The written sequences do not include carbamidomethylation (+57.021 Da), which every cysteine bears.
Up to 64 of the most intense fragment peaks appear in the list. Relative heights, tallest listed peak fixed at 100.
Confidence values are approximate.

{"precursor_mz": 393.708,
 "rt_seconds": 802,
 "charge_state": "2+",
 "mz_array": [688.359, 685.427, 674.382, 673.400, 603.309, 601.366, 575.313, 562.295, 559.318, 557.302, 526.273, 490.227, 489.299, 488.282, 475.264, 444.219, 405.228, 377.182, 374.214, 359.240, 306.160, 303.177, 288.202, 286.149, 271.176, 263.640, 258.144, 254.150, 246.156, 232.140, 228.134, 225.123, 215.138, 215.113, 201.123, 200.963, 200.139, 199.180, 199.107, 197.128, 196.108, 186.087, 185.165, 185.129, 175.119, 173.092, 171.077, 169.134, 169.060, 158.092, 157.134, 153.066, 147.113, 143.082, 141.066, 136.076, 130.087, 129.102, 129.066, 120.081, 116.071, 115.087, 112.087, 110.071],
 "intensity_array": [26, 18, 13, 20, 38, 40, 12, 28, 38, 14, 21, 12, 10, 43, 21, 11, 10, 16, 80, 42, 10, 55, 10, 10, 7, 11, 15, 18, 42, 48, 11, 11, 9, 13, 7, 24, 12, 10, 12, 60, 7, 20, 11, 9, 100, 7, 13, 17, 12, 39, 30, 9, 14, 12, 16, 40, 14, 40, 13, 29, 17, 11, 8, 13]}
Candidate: (-17.03)-QISTAAGR 0.99
Theoretical neutral mass: 785.4032 Da
Explained intensity: 33%
Bond coverage: 6 of 7
Fragment ions: 112.087: R-NH3 immonium | 158.092: y1-NH3 | 175.119: y1 | 197.128: a2 | 215.113: y2-NH3 | 225.123: b2 | 232.140: y2 | 286.149: y3-NH3 | 303.177: y3 | 374.214: y4 | 475.264: y5 | 562.295: y6

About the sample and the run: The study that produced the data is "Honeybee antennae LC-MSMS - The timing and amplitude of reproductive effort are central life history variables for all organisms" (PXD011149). organism=Apis mellifera. Nurse bee antennae homogenized in liquid nitrogen, urea/thiourea/CHAPS lysis, trypsin digestion, high pH reversed-phase fractionation into 7 fractions; nano-LC-MS/MS on Q Exactive HF with EASY-nLC 1200; label-free quantification in PEAKS. Protease used: trypsin.